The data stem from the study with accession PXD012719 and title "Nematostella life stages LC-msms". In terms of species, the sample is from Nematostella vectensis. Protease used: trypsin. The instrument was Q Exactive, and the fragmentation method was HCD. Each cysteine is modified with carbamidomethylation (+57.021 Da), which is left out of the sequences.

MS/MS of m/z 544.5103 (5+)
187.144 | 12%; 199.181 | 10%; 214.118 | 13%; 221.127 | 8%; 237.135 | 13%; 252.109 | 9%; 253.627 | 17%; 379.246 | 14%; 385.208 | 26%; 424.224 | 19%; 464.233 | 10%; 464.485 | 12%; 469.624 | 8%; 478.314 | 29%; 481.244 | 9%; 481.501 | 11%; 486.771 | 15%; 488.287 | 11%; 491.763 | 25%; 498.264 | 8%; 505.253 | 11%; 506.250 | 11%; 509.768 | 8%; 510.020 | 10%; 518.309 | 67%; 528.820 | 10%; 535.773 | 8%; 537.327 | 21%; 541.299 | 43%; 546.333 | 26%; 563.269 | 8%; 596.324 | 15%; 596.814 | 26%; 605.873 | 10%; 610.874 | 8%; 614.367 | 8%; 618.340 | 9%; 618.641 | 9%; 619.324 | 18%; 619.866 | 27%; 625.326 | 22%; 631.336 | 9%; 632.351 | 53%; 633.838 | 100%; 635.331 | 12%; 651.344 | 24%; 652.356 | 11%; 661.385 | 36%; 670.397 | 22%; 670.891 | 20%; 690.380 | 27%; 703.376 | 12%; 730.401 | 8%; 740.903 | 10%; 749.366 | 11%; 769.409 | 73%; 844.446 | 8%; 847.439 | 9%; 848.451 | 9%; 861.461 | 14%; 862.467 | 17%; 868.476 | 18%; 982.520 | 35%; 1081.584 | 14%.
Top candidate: KLHVKPSISTFTLGQVNVHNPFVR
Match confidence: very high, 99%
Other possibilities: none
Molecular formula: C125H200N36O32; Precursor error: +0.8 ppm; Intensity explained: 60%; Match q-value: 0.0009; Organism: Nematostella vectensis; Observed mass: 2717.515 Da; Termini: one end was not made by the enzyme; Order not shown by the fragments: K1-H3, K5-T10, G14-Q15, P21-R24
Peak assignments: y4 = 518.309; y5 = 632.351; y6 = 769.409; y6++ = 385.208; y7 = 868.476; y8 = 982.520; y8++ = 491.763; y9 = 1081.584; y9++ = 541.299; y11++ = 633.838; y12++ = 690.380; y13++ = 740.903; b3 = 379.246; b4 = 478.314; b10++ = 546.333; b11++ = 619.866; y10-NH3++ = 596.814; y11-NH3++ = 625.326; b10-H2O++ = 537.327; b12-H2O++ = 661.385; internal VN = 214.118; internal HV = 237.135; internal HN = 252.109